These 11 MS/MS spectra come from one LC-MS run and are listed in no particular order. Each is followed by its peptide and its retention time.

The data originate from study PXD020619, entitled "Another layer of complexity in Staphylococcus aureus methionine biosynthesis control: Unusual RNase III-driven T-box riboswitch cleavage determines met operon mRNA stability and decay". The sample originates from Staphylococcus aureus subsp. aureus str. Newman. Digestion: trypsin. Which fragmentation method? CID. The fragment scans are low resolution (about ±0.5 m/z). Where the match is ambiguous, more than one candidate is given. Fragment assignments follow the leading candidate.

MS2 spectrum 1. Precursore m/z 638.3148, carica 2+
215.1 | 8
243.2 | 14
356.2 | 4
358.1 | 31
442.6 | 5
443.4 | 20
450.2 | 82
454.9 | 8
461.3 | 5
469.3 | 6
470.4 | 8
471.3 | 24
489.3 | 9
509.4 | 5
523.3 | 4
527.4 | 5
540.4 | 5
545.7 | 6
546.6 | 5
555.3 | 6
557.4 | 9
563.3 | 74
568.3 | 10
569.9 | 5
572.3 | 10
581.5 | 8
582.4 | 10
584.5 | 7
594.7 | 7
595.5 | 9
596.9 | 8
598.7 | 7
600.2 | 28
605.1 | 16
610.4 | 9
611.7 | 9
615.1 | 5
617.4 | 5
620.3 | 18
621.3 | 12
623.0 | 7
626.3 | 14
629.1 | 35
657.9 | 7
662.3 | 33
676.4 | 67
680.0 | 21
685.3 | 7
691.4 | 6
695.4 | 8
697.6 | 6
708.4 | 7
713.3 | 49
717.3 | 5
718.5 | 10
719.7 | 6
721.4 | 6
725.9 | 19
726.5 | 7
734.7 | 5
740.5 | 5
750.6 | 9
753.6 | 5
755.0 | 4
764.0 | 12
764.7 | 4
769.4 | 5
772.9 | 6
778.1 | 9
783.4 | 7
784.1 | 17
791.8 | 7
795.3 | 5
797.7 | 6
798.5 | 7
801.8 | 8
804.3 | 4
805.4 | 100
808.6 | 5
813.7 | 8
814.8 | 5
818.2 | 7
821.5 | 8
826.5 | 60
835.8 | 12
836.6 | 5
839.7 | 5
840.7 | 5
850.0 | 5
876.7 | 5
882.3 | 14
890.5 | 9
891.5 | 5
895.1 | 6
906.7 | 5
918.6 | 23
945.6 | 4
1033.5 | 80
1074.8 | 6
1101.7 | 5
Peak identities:
450.2 → y3
563.3 → y4
676.4 → y5
805.4 → y6
918.6 → y7
1033.5 → y8
243.2 → b2
358.1 → b3
471.3 → b4
600.2 → b5
713.3 → b6
826.5 → b7
1101.7 → b9
695.4 → b6-H2O
215.1 → a2
443.4 → a4
572.3 → a5
798.5 → a7
629.1 → p-H2O^2
Proposed sequence: LEDIELIC(+57.02)DR - 99%
RT: 88.9 min

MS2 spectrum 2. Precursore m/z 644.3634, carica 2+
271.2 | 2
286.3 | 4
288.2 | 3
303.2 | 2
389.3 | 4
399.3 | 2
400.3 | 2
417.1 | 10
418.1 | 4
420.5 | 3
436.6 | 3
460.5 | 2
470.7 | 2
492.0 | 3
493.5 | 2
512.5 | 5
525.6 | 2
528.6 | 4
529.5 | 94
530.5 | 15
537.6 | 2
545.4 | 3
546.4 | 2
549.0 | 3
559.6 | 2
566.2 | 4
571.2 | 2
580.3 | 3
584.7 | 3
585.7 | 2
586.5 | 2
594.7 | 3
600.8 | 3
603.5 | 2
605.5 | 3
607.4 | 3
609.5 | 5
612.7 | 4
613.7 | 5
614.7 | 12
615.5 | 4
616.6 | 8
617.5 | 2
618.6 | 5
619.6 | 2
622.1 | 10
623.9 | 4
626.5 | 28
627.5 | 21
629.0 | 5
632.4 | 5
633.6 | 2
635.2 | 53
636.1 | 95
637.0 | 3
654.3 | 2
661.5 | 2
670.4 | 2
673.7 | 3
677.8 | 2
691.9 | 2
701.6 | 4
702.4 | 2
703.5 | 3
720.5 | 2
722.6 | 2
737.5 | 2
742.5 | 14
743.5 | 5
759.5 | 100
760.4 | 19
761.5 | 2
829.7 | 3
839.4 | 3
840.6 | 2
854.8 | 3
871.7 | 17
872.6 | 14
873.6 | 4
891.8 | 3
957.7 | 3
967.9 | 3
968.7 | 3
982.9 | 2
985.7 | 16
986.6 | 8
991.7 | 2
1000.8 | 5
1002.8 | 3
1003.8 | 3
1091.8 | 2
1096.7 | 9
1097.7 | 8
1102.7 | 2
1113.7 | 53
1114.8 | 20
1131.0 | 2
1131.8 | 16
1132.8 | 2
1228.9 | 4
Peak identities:
529.5 → y4
871.7 → y7
1000.8 → y8
1131.8 → y9
288.2 → b2
545.4 → b4
759.5 → b6
985.7 → b8
1113.7 → b9
286.3 → y2-NH3
512.5 → y4-NH3
271.2 → b2-NH3
400.3 → b3-NH3
742.5 → b6-NH3
1096.7 → b9-NH3
389.3 → a3
626.5 → y5-H2O or b5-H2O
635.2 → p-H2O^2
530.5 → y4 M+1
760.4 → b6 M+1
986.6 → b8 M+1
1097.7 → b9-NH3 M+1
1114.8 → b9 M+1
1132.8 → y9 M+1
Proposed sequence: RMEQVDLIKR - 99%
RT: 40.4 min

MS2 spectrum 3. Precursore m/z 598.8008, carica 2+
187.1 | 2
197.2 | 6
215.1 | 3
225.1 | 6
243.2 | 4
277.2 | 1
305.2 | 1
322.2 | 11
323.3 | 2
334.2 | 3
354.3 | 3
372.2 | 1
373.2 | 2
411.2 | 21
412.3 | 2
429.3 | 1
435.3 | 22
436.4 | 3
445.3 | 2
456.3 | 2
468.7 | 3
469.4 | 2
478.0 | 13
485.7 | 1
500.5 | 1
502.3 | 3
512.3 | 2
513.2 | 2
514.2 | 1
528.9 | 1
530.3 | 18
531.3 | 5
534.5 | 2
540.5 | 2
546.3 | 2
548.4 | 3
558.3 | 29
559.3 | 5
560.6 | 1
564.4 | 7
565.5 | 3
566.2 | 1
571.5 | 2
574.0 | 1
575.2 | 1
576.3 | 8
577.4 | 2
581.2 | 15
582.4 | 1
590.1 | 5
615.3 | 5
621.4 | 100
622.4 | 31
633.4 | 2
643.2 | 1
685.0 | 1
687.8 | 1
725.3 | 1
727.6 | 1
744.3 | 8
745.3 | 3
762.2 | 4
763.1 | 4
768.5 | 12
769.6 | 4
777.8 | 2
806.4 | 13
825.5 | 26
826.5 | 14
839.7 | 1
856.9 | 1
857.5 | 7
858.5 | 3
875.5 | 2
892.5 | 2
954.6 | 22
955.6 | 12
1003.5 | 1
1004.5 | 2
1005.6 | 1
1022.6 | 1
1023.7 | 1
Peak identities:
322.2 → y2
435.3 → y3
564.4 → y4
621.4 → y5
768.5 → y6
825.5 → y7
954.6 → y8
478.0 → y8^2
534.5 → y9^2
243.2 → b2
576.3 → b5
633.4 → b6
875.5 → b8
225.1 → b2-H2O
354.3 → b3-H2O
411.2 → b4-H2O
558.3 → b5-H2O
615.3 → b6-H2O
744.3 → b7-H2O
857.5 → b8-H2O
1004.5 → b9-H2O
215.1 → a2
548.4 → a5
436.4 → y3 M+1
559.3 → b5-H2O M+1
565.5 → y4 M+1
577.4 → b5 M+1
622.4 → y5 M+1
745.3 → b7-H2O M+1
769.6 → y6 M+1
826.5 → y7 M+1
858.5 → b8-H2O M+1
955.6 → y8 M+1
1005.6 → b9-H2O M+1
Proposed sequence: EIEGFGELFR - 95%
RT: 117.7 min

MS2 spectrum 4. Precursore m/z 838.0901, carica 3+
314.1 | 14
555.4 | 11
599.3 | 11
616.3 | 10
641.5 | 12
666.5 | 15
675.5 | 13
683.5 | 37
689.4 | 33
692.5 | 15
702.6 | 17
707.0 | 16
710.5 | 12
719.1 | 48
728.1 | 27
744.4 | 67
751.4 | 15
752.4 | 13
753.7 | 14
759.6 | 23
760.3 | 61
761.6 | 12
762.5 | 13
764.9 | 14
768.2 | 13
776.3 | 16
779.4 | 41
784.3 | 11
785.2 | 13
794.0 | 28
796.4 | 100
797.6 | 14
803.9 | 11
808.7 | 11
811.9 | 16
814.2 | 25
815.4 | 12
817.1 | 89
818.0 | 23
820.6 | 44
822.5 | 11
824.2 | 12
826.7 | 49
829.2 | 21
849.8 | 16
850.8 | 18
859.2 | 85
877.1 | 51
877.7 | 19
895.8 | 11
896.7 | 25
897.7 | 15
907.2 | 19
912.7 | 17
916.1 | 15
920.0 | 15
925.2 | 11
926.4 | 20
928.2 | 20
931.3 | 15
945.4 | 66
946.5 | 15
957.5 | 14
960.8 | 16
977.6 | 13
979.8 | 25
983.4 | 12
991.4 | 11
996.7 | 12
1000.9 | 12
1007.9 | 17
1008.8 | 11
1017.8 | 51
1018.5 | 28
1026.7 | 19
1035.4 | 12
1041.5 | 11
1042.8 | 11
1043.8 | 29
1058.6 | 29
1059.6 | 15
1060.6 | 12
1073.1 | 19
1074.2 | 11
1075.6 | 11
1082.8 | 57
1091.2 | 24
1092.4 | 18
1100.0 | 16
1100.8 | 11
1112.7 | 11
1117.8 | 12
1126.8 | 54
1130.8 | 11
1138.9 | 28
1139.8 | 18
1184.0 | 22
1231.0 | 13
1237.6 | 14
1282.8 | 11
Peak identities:
689.4 → y6
760.3 → y7
945.4 → y9
1058.6 → y10
753.7 → y14^2
859.2 → y16^2
979.8 → y18^2
1043.8 → y19^2
1100.0 → y20^2
314.1 → b3
555.4 → b5
796.4 → b7
692.5 → b12^2
728.1 → b13^2
877.1 → b16^2
912.7 → b17^2
1026.7 → b19^2
1126.8 → b21^2
1041.5 → y10-NH3
779.4 → b7-NH3
719.1 → b13-H2O^2
1017.8 → b19-H2O^2
683.5 → b6 or b12-H2O^2
1091.2 → b20^2 or y20-H2O^2
797.6 → b7 M+1
946.5 → y9 M+1
1059.6 → y10 M+1
Proposed sequence: NQALQQLPNFQTALNAANNEANK - 99%
RT: 105.9 min

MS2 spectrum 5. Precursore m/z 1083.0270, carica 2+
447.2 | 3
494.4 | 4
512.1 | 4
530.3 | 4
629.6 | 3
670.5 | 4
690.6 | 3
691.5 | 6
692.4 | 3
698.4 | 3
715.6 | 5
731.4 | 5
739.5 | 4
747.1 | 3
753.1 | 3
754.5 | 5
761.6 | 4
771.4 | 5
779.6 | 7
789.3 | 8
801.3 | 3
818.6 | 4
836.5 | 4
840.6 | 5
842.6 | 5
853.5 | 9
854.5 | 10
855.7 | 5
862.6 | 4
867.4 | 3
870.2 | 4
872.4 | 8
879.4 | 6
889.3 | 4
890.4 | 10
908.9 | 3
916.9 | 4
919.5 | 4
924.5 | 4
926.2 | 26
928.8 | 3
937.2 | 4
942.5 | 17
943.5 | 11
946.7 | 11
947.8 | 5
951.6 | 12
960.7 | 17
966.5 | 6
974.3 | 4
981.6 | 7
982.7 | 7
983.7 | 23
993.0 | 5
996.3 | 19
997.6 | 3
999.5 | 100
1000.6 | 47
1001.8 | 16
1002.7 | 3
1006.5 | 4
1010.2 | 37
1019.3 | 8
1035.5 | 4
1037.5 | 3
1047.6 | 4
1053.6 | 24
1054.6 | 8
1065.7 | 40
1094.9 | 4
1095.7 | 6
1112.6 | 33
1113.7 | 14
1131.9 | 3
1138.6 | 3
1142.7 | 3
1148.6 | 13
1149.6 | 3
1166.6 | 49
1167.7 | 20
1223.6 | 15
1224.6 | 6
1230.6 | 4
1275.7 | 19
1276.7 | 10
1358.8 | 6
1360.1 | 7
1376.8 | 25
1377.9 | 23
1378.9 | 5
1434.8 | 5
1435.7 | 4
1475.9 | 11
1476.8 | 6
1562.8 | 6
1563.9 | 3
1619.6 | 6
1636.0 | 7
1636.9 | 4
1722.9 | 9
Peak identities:
731.4 → y7
942.5 → y9
999.5 → y10
1112.6 → y11
1275.7 → y12
1376.8 → y13
1475.9 → y14
1722.9 → y16
926.2 → y18^2
983.7 → y19^2
1047.6 → y20^2
530.3 → b6
890.4 → b9
1053.6 → b10
1166.6 → b11
1223.6 → b12
1434.8 → b14
1562.8 → b16
960.7 → b19^2
1010.2 → b20^2
924.5 → y9-H2O
981.6 → y10-H2O
1095.7 → y11-NH3
1358.8 → y13-H2O
771.4 → b8-H2O
872.4 → b9-H2O
1035.5 → b10-H2O
1148.6 → b11-H2O
943.5 → y9 M+1
1000.6 → y10 M+1
1054.6 → b10 M+1
1113.7 → y11 M+1
1167.7 → b11 M+1
1224.6 → b12 M+1
1276.7 → y12 M+1
1377.9 → y13 M+1
1435.7 → b14 M+1
1476.8 → y14 M+1
1563.9 → b16 M+1
Proposed sequence: AKDGASC(+57.02)VTYIGPNGAGHYVK - 99%
RT: 48.5 min

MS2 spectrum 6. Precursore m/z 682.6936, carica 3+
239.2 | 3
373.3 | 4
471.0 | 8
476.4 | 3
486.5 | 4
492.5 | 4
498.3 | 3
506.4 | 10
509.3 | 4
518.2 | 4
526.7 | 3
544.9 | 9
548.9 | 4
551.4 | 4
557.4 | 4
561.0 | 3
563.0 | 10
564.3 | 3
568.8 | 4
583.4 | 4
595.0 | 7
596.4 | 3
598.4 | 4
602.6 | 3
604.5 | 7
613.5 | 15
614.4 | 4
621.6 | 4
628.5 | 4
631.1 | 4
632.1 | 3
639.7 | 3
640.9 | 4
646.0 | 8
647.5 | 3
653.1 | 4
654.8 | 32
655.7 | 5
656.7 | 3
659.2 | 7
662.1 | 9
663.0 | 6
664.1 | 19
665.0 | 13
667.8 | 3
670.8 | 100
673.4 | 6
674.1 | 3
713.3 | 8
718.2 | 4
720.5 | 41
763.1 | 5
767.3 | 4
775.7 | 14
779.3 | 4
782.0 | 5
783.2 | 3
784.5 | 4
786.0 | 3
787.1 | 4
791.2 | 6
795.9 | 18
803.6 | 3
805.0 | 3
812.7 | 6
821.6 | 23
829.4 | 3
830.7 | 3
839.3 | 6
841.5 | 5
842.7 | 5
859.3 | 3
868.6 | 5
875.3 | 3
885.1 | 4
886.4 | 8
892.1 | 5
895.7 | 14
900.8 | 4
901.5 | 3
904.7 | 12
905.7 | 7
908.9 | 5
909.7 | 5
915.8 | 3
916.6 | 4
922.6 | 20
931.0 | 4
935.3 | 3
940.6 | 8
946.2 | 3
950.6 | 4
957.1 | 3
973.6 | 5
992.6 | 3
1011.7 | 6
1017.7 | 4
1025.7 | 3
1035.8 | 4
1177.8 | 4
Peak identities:
476.4 → y4
720.5 → y6
821.6 → y7
922.6 → y8
1035.8 → y9
904.7 → y17^2
239.2 → b2
628.5 → b5
784.5 → b7
841.5 → b8
940.6 → b9
1011.7 → b10
506.4 → b10^2
563.0 → b11^2
613.5 → b12^2
664.1 → b13^2
544.9 → y10-H2O^2
895.7 → y17-H2O^2
654.8 → b13-H2O^2
Proposed sequence: THLFEGVGVALTTPFTNNK - 99%
RT: 110.8 min

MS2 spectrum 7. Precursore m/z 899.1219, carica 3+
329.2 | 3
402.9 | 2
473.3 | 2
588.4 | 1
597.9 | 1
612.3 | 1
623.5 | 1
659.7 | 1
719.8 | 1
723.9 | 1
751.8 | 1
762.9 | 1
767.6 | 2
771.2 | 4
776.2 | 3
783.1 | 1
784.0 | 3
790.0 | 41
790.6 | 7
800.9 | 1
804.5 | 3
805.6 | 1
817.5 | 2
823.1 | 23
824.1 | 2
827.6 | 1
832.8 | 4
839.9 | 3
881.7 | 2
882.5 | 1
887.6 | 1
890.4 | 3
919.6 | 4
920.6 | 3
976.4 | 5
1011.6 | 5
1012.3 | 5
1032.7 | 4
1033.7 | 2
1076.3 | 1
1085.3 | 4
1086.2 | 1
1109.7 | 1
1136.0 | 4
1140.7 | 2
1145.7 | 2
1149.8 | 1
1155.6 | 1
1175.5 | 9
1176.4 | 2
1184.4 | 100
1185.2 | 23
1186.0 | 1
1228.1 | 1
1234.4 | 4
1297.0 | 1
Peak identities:
804.5 → y7
1032.7 → y9
1145.7 → y10
771.2 → y14^2
839.9 → y15^2
976.4 → y17^2
1011.6 → y18^2
1085.3 → y19^2
1136.0 → y20^2
1184.4 → y21^2
790.0 → y21^3
823.1 → y22^3
329.2 → b3
776.2 → b14^2
832.8 → b15^2
1175.5 → y21-H2O^2
805.6 → y7 M+1
1033.7 → y9 M+1
Proposed sequence: NDVPTFAIC(+57.02)HGPQILIDTDDLKGR - 99%
RT: 109.3 min

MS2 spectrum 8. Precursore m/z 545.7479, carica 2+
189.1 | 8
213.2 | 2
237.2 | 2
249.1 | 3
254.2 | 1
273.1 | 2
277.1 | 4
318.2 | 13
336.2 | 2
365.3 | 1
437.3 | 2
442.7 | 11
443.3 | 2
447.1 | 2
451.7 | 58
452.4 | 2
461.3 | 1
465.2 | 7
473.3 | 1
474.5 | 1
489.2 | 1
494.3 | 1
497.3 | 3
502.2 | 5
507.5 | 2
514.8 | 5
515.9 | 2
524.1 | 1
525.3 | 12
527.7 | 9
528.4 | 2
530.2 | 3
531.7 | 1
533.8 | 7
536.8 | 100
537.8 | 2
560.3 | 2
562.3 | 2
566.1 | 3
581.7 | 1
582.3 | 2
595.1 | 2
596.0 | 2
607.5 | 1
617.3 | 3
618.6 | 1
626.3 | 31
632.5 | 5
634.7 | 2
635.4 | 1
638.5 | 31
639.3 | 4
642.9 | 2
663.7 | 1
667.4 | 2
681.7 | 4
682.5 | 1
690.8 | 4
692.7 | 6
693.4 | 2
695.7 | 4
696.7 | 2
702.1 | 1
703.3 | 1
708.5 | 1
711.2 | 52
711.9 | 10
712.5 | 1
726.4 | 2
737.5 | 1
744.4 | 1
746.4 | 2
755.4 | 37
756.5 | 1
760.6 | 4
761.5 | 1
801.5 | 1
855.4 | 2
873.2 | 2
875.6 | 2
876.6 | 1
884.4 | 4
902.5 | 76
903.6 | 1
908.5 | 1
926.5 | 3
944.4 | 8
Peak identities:
525.3 → y4
626.3 → y5
755.4 → y6
902.5 → y7
451.7 → y7^2
502.2 → y8^2
189.1 → b2
336.2 → b3
465.2 → b4
944.4 → b8
884.4 → y7-H2O
442.7 → y7-H2O^2
318.2 → b3-H2O
926.5 → b8-H2O
536.8 → p-H2O^2
756.5 → y6 M+1
903.6 → y7 M+1
Proposed sequence: STFETC(+57.02)FAK - 99%
RT: 57.0 min

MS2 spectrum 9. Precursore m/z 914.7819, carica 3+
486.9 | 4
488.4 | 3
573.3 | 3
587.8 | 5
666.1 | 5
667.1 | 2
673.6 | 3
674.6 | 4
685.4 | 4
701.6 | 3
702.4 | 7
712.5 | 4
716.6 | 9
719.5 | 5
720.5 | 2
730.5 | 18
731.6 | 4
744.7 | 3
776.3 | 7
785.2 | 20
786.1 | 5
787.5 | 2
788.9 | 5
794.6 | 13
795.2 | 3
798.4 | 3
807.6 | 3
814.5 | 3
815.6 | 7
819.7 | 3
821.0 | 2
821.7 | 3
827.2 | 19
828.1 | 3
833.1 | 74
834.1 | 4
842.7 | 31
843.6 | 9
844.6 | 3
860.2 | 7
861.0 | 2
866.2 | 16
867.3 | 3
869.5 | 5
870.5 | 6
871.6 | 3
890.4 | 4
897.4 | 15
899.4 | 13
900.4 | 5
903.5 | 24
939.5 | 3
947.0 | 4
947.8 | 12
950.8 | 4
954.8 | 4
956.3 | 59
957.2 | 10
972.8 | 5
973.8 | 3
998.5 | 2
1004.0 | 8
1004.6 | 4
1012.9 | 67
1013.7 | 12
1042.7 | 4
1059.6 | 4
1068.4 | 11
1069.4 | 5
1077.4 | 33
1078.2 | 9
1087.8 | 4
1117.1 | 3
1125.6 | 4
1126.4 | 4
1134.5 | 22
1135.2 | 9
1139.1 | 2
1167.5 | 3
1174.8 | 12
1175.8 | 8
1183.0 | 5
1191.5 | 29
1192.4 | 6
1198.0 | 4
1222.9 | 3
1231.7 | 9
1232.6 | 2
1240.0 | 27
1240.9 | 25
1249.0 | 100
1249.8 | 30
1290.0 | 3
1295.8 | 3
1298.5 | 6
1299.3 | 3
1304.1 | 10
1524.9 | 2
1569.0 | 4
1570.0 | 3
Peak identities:
488.4 → y5
673.6 → y7
730.5 → y8
972.8 → y10
1087.8 → y11
666.1 → y14^2
716.6 → y15^2
842.7 → y17^2
899.4 → y18^2
956.3 → y19^2
1012.9 → y20^2
1077.4 → y21^2
1134.5 → y22^2
1191.5 → y23^2
1249.0 → y24^2
833.1 → y24^3
866.2 → y25^3
719.5 → b6
1059.6 → b9
950.8 → b17^2
1004.0 → y20-H2O^2
1068.4 → y21-H2O^2
1240.0 → y24-H2O^2
814.5 → b7-H2O
1042.7 → b9-NH3
785.2 → y16^2 or b14^2
1174.8 → y12 or b10
720.5 → b6 M+1
731.6 → y8 M+1
973.8 → y10 M+1
Proposed sequence: FVDNNEINIDHTGVSDELGGQGVGKK - 99%
RT: 78.0 min

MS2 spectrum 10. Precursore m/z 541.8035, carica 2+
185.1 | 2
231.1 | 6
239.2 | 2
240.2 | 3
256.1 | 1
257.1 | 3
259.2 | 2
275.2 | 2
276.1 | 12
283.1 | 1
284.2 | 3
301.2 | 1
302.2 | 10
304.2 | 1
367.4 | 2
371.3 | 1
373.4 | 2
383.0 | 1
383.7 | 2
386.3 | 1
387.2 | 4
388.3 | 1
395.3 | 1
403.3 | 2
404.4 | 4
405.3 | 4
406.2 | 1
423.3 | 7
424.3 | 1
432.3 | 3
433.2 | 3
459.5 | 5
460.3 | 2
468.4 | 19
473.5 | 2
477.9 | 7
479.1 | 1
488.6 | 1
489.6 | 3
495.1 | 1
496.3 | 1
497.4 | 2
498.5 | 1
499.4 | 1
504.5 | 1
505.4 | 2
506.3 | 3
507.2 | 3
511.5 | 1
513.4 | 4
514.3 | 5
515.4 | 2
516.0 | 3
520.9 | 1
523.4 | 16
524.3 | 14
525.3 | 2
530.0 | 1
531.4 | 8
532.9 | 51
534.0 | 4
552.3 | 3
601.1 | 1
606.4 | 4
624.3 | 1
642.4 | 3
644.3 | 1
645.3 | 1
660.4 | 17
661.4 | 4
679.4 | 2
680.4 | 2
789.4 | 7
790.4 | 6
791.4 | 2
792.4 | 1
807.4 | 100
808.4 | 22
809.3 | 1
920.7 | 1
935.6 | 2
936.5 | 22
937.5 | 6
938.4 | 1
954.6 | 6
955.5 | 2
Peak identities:
531.4 → y4
660.4 → y5
807.4 → y6
404.4 → y6^2
468.4 → y7^2
276.1 → b2
423.3 → b3
552.3 → b4
808.4 → b6
936.5 → b7
513.4 → y4-H2O
514.3 → y4-NH3
642.4 → y5-H2O
789.4 → y6-H2O
405.3 → b3-H2O
532.9 → p-H2O^2
424.3 → b3 M+1
661.4 → y5 M+1
809.3 → b6 M+1
937.5 → b7 M+1
Proposed sequence: FKFEQQKK - 99%
RT: 20.0 min

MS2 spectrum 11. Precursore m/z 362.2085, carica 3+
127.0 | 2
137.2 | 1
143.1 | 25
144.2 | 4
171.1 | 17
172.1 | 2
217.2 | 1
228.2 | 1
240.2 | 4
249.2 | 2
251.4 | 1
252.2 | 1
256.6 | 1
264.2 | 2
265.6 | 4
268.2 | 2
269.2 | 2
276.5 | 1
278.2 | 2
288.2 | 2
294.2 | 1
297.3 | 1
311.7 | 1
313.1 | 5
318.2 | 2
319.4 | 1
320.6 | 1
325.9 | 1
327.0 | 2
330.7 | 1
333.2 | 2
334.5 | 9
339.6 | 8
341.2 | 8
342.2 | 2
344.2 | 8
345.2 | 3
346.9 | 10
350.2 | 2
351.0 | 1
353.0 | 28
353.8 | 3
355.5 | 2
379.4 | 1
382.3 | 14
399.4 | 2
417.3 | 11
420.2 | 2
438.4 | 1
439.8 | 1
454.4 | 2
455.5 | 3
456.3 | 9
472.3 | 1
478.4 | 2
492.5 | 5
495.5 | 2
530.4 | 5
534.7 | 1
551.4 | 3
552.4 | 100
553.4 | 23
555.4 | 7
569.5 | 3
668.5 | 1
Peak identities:
417.3 → y3
530.4 → y4
341.2 → b3
171.1 → b3^2
456.3 → b4
555.4 → b5
278.2 → b5^2
334.5 → b6^2
Proposed sequence: RPSDVLEIR - 99%
RT: 51.6 min